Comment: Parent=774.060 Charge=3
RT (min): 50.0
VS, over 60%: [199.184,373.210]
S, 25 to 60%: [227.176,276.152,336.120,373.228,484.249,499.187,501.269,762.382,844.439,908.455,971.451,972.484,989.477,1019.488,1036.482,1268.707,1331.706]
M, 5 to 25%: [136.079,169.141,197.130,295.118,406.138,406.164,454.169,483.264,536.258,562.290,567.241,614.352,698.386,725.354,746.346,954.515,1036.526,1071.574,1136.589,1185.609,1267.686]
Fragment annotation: 276.152 = y2 | 373.210 = y3 | 501.269 = y4 | 614.352 = y5 | 908.455 = y7 | 1036.526 = y8 | 1331.706 = y11 | 227.176 = b2 | 562.290 = b5 | 725.354 = b6 | 989.477 = b8 | 483.264 = y4-18 | 484.249 = y4-17 | 1019.488 = y8-17 | 1071.574 = y9-64 | 971.451 = b8-18 | 199.184 = a2 | 197.130 = int PV | 295.118 = int FM(ox) | 336.120 = int YGD | 499.187 = int YGDY | 536.258 = int QFM(ox)L
Rank 1: IIYGDYYTPVVQFM(ox)LQPEK
Match confidence: 0.99
PTMs: oxidation on M14
Bond coverage: 10 of 18
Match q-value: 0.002
Measured neutral mass: 2319.158 Da
Order not shown by the fragments: Y3-D5, Y7-T8, P9-V11, F13-M14, E18-K19

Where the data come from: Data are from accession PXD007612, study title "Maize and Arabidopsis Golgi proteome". Species in the dataset: Arabidopsis thaliana and Zea mays. The study compares the proteomes of ER and Golgi membranes isolated by flotation centrifugation from etiolated maize coleoptiles and young Arabidopsis leaves, focusing on cell wall synthesis enzymes. Maize Golgi membranes were further separated by free-flow electrophoresis into fractions to examine how the proteins are distributed across them. Proteolysis was carried out with trypsin. The experiment used TripleTOF 5600 as its mass spectrometer.